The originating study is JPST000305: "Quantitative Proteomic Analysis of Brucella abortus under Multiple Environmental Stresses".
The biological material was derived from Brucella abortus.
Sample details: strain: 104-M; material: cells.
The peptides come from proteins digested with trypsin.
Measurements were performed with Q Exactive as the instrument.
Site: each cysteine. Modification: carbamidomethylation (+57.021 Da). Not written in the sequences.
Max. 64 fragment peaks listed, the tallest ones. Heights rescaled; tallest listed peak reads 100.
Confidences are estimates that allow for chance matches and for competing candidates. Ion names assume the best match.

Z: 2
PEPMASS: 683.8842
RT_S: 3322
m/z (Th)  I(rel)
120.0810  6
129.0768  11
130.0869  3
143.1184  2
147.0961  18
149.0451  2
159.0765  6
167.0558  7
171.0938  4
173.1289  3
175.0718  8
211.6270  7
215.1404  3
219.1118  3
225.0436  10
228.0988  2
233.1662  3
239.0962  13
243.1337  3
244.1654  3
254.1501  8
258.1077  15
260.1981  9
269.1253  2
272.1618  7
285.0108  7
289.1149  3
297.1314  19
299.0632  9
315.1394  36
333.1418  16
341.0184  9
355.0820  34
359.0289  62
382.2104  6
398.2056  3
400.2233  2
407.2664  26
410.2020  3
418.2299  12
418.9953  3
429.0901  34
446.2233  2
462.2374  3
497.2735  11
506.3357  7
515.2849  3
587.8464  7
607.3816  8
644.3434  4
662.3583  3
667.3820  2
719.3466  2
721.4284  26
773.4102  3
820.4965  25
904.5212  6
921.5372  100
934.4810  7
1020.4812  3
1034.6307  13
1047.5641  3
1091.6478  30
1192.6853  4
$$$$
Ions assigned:
mz,ion
120.0810,F immonium
130.0869,y1-NH3
159.0765,TG internal
175.0718,b2
215.1404,IT internal
254.1501,TGI-H2O internal
258.1077,b3-H2O
260.1981,y2
272.1618,TGI internal
333.1418,b4
407.2664,y3
418.2299,a5
446.2233,b5
462.2374,NTVF internal
506.3357,y4
587.8464,y11-H2O++
607.3816,y5
721.4284,y6
820.4965,y7
904.5212,y8-NH3
921.5372,y8
1034.6307,y9
1091.6478,y10
1192.6853,y11
Candidate: SSTGITVNTVFLK, probability 0.99
PTMs: none
Precursor mass error: +2.5 ppm
Bonds covered: 10 of 12
Protein match: Iron compound ABC transporter, periplasmic iron compound-binding protein, hypothetical (BruAb2_0530, Q578I6)
Precursor neutral mass: 1365.754 Da
Stretches of unproven order: L12-K13